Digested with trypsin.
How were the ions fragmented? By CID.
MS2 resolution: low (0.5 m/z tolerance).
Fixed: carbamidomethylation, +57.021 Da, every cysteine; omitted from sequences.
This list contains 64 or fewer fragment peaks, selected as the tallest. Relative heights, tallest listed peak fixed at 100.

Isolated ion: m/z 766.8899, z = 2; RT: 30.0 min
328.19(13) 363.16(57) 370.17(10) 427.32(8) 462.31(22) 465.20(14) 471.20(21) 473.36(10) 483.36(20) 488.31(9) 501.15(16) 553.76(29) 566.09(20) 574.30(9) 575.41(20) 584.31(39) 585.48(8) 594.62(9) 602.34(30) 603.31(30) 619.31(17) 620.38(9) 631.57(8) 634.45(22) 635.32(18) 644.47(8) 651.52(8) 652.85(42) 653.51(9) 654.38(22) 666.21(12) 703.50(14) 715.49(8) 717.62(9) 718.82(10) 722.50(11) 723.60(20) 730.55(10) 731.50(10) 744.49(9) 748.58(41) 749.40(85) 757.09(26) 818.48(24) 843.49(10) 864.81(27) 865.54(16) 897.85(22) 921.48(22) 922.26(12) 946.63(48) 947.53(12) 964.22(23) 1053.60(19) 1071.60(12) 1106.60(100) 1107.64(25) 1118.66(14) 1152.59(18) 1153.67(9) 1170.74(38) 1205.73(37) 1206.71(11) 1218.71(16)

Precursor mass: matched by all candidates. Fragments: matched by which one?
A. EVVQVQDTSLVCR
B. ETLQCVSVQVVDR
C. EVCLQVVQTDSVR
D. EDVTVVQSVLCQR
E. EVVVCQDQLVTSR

Candidate E. b and y ions matched: 5 for A, 5 for B, 1 for C, 1 for D and 17 for E.

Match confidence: high, 99%
Ion assignments: 363.16 -> y3, 462.31 -> y4, 575.41 -> y5, 703.50 -> y6, 818.48 -> y7, 946.63 -> y8, 1106.60 -> y9, 1205.73 -> y10, 652.85 -> y11^2, 328.19 -> b3, 427.32 -> b4, 715.49 -> b6, 1071.60 -> b9, 1170.74 -> b10, 1053.60 -> b9-H2O, 1152.59 -> b10-H2O, 947.53 -> y8 13C, 1107.64 -> y9 13C, 1153.67 -> b10-H2O 13C, 1206.71 -> y10 13C